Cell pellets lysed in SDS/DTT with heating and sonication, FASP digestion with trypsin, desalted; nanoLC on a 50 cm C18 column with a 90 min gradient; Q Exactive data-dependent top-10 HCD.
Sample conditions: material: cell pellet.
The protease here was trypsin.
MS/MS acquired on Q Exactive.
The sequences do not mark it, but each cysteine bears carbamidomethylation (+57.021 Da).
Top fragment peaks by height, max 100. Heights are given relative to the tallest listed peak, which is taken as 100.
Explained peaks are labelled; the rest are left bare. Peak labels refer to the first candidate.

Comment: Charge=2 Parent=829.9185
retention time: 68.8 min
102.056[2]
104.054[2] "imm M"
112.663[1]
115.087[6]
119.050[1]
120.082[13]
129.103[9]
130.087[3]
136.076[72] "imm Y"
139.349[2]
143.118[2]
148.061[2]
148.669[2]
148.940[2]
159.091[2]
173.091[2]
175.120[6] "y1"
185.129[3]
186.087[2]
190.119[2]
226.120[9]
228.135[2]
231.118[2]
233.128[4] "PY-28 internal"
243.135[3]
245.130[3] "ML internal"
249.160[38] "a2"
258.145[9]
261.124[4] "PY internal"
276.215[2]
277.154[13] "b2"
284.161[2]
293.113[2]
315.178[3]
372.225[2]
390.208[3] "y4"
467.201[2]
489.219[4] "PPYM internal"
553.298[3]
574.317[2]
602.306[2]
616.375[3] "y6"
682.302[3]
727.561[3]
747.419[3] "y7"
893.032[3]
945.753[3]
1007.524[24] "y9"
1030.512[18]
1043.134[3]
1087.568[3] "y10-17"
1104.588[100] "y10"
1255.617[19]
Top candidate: YLYDPPYMLITGGR 0.99
Formula: C78H115N17O21S; Calculated monoisotopic mass: 1657.8174 Da; Mass error: +3.0 ppm; Matched intensity: 65%; Backbone bonds with an ion: 7 of 13; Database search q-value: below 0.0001; Residues whose order the peaks leave open: Y1-L2, Y3-D4, P6-Y7, T11-G13